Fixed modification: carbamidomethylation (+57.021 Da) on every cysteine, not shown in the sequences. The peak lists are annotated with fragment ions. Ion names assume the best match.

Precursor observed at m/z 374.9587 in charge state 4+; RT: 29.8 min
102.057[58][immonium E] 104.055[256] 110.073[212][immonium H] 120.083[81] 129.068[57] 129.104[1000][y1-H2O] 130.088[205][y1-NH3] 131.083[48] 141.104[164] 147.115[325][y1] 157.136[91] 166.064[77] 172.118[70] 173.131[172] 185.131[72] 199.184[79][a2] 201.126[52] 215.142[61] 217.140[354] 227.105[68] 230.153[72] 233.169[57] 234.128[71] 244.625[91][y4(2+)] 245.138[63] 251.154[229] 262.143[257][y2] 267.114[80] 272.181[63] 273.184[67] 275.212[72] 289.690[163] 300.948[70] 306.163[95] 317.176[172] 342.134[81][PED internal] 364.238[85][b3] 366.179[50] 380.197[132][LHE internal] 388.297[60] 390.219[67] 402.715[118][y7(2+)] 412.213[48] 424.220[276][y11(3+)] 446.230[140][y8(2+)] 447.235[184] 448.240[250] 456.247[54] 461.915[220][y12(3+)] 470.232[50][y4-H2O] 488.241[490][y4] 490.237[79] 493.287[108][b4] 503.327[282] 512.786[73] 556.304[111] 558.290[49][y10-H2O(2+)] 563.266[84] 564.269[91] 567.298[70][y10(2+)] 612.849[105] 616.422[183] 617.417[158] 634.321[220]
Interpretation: LLHELSSTKPEDK
Est. probability: 0.99
Chemical formula: C65H109N17O23; Theoretical neutral mass: 1495.7882 Da; Precursor error: +11.6 ppm; Share of listed intensity explained: 45%; Protein match: Multifunctional fusion protein (rph, A0AAW9JSX9); Residues: 354-366; Observed mass: 1495.806 Da

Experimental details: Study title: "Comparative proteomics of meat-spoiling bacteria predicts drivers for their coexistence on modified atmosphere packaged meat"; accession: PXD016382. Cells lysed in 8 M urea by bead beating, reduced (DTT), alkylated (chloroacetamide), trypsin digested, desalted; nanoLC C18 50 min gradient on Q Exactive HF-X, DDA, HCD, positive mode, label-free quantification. Recorded for this sample: material: bacterial cells; medium: meat simulation medium; time: exponential growth phase. Digestion enzyme: trypsin. Recorded with HCD fragmentation (instrument: Q Exactive HF-X).